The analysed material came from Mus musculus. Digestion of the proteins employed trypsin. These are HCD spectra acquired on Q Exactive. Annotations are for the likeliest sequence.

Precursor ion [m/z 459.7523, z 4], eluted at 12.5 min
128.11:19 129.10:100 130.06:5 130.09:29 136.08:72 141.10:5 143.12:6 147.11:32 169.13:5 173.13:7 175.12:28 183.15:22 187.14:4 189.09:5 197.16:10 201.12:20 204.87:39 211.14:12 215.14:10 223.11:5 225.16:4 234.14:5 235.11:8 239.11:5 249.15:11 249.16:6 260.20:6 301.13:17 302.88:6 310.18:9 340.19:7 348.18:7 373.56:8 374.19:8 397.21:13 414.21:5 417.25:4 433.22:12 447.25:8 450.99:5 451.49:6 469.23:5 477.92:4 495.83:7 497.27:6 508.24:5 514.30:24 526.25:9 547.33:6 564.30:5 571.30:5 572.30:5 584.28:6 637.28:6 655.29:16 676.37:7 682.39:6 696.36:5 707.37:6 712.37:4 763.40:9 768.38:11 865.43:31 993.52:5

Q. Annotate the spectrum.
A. 129.10 is y1-18, 130.09 is y1-17, 136.08 is imm(Y), 147.11 is y1, 225.16 is b2-17, 310.18 is y2, 340.19 is internal PLE, 397.21 is y3, 414.21 is internal IYH, 433.22 is y7^2, 469.23 is internal PLEQ[+0.9840], 477.92 is y12^3, 497.27 is y8^2, 508.24 is y4-18, 526.25 is y4, 637.28 is y5-18, 655.29 is y5, 707.37 is y12-18^2, 712.37 is b6-18, 768.38 is y6, 865.43 is y7, 993.52 is y8

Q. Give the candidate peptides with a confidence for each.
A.
- KIYHTSIKPLEQ[+0.9840]SYK, probability 0.99

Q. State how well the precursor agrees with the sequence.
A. Expected m/z 459.7530; deviation -1.5 ppm.

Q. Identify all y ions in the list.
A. y1, y2, y3, y4, y5, y6, y7, y8 and y12.

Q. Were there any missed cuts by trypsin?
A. The chain stayed uncut after K1, which makes 1.

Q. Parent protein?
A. Sarcalumenin (Srl, Q7TQ48), residues 61 to 75.